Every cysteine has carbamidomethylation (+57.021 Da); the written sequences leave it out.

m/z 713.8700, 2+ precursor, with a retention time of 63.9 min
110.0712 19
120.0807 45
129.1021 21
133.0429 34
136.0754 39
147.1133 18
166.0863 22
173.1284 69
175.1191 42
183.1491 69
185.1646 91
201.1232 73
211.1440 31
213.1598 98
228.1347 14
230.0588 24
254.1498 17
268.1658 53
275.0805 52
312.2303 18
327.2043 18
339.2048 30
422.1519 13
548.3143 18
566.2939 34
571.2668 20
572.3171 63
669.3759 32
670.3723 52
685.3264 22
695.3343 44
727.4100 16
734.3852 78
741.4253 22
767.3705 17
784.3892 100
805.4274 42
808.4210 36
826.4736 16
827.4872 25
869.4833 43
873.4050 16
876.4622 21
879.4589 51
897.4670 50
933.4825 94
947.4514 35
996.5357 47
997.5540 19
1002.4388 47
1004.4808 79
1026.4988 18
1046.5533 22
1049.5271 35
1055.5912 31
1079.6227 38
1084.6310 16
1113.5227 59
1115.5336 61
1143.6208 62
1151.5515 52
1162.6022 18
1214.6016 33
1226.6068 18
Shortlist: {"SIISM(ox)AIEEVYR": "99%"}
Modified residues: oxidation on M5 | Molecular formula: C62H103N15O21S | Theoretical neutral mass: 1425.7174 Da | Error: +5.7 ppm | Share of listed intensity explained: 21% | Order not fixed by the main ion series: S1-I2, E9-Y11
Peak annotations: 175.1191 (y1), 566.2939 (y4), 695.3343 (y5), 808.4210 (y6), 879.4589 (y7), 1026.4988 (y8), 1113.5227 (y9), 1226.6068 (y10), 201.1232 (b2), 1049.5271 (y9-CH4SO), 173.1284 (a2), 136.0754 (immonium Y)
Probably mixed in: IVNPSSGELVPLGAAGEIM(ox)IR, charge 3, m/z 713.72; its peaks: 213.1598 (b2), 327.2043 (b3), 734.3852 (y6), 784.3892 (b8), 805.4274 (y7), 876.4622 (y8), 897.4670 (b9), 933.4825 (y9), 996.5357 (b10), 1143.6208 (y11)

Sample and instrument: Source organism: Scophthalmus maximus. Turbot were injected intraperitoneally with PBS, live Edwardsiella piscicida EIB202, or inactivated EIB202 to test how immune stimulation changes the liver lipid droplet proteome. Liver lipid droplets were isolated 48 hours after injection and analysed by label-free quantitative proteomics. Digestion protease: trypsin. For these measurements the instrument was Q Exactive HF and fragmentation was done by HCD.